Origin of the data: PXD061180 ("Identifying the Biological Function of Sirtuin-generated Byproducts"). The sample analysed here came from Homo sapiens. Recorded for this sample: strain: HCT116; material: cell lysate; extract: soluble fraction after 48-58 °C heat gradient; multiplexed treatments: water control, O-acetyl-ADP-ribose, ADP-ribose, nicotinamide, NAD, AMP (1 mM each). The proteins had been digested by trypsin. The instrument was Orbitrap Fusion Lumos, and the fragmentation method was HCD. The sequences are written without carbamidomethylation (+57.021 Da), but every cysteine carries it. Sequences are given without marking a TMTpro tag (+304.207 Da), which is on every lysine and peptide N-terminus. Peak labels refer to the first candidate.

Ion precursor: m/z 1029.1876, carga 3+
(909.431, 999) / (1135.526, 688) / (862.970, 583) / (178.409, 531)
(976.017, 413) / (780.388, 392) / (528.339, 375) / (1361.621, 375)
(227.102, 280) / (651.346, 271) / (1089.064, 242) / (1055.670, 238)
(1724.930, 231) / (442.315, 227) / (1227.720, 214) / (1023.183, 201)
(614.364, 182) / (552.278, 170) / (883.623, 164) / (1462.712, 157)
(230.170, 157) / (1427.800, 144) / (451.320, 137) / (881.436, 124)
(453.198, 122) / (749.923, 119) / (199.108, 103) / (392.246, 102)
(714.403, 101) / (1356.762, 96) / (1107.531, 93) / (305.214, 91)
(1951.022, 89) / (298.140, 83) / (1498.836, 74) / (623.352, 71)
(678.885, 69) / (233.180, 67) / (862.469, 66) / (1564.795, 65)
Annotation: 199.108 EP-CO internal, 227.102 EP internal, 298.140 PEA internal, 305.214 whole tag, 392.246 b1+, 442.315 y2++, 451.320 y1+, 453.198 EPEP internal, 528.339 y4++, 552.278 b2+, 614.364 y6++, 623.352 a3+, 651.346 b3+, 678.885 y7++, 714.403 y8++, 749.923 y9++, 780.388 b4+, 862.970 y11++, 881.436 a5+, 883.623 y2+, 909.431 b5+, 976.017 y13++, 1023.183 prec-H2O+++, 1055.670 y4+, 1089.064 y15++, 1107.531 a7+, 1135.526 b7+, 1227.720 y6+, 1356.762 y7+, 1361.621 b9+, 1427.800 y8+, 1498.836 y9+, 1724.930 y11+, 1951.022 y13+
First choice: SCVEEPEPEPEAAEGDGDKK - almost certain
Modifications: only the fixed ones; Elemental formula: C112[13C]21H212N26[15N]6O48S; Calculated mass: 3084.5379 Da; Cleavages seen: 14 of 19; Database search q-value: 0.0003; Source protein: Hepatoma-derived growth factor (HDGF, P51858); Residues: 107-126; Order not shown by the fragments: P6-E7, P8-E9, P10-E11, G15-D16, G17-D18